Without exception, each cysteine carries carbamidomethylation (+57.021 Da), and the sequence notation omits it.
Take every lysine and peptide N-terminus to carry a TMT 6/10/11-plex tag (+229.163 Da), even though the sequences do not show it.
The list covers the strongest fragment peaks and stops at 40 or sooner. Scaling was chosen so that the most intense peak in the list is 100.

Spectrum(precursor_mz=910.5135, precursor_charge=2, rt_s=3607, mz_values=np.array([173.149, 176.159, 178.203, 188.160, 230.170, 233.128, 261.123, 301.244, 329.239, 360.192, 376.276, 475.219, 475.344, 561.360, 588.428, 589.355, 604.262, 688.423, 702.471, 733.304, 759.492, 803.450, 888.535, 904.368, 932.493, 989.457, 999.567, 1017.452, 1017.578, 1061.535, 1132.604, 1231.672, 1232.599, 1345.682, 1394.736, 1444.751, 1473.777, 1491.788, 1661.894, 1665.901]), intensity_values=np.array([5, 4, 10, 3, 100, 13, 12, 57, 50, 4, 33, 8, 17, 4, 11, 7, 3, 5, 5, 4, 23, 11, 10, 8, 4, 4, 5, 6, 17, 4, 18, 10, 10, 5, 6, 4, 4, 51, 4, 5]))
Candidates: {"VPYVDEEGNLVK": "near certain"}
Calculated monoisotopic mass: 1819.0133 Da; Cleavages seen: 11 of 11; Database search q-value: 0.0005; Source protein: UDP-N-acetylhexosamine pyrophosphorylase-like protein 1 (Uap1l1, Q3TW96); Location: 361-372; Neutral mass: 1819.012 Da
Assignments:
m/z 230.170: whole tag
m/z 233.128: internal PY-CO
m/z 261.123: internal PY
m/z 301.244: a1
m/z 329.239: b1
m/z 360.192: internal PYV
m/z 376.276: y1
m/z 475.219: internal PYVD
m/z 475.344: y2
m/z 561.360: a3
m/z 588.428: y3
m/z 589.355: b3
m/z 604.262: internal PYVDE
m/z 688.423: b4
m/z 702.471: y4
m/z 733.304: internal PYVDEE
m/z 759.492: y5
m/z 803.450: b5
m/z 888.535: y6
m/z 932.493: b6
m/z 999.567: y7-H2O
m/z 1017.578: y7
m/z 1061.535: b7
m/z 1132.604: y8
m/z 1231.672: y9
m/z 1232.599: b9
m/z 1345.682: b10
m/z 1394.736: y10
m/z 1444.751: b11
m/z 1473.777: y11-H2O
m/z 1491.788: y11

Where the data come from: Sample from Mus musculus. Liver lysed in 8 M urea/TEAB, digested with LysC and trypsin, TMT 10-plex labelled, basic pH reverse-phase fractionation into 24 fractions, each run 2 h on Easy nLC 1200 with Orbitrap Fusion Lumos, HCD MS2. Sample details: run type: fraction series; material: liver; genotype: Hlcs floxed; time: 24 h fasted; tmt mix: eGFP-injected control and iCre-injected Hlcs liver knockout; fraction: 6. Proteolytic enzyme: trypsin. The instrument was Orbitrap Fusion Lumos, and the fragmentation method was HCD.